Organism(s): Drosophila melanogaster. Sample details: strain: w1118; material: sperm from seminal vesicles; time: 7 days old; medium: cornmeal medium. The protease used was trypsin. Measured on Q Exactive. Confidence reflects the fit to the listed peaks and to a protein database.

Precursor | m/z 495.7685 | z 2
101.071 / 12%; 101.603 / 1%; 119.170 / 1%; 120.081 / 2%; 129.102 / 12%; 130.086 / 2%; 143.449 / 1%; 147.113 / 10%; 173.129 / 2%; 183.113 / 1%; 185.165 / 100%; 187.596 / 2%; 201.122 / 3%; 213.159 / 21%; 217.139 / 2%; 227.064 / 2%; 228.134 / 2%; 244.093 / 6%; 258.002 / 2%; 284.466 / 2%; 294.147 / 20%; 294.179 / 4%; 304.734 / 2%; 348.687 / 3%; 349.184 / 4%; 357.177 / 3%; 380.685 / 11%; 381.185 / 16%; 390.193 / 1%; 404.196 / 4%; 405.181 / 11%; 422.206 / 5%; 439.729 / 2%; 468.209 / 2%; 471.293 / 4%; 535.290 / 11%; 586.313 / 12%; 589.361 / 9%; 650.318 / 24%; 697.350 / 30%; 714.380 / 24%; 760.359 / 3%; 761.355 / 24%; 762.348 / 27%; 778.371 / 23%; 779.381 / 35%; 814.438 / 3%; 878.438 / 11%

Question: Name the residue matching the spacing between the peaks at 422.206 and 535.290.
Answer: Spacing 113.084 -> leucine or isoleucine (L/I), residue mass 113.084.

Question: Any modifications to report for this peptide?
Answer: Yes. What should be reported: oxidation on M7.

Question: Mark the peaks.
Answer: a2 = 185.165, y5 = 650.318, y6-CH4SO = 714.380, y6-NH3 = 761.355, y6 = 778.371, b2 = 213.159, y2 = 294.147, y1-H2O = 129.102, Q immonium = 101.071, y6-H2O^2 = 380.685, y4 = 535.290, y3-NH3 = 405.181, y1 = 147.113, int QD = 244.093, y3 = 422.206, y4-CH4SO = 471.293, y3-H2O = 404.196, y6-H2O = 760.359, int QDL = 357.177, y1-NH3 = 130.086, int VQ = 228.134

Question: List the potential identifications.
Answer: LVQDLQM(ox)K
Assignment confidence: almost certain

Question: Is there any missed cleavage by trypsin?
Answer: None.

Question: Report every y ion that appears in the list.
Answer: y1, y2, y3, y4, y5 and y6.

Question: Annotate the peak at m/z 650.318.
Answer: m/z 650.318 is labelled y5, which refers to the last 5 residues (DLQMK), charge 1+.

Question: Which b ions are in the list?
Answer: b2.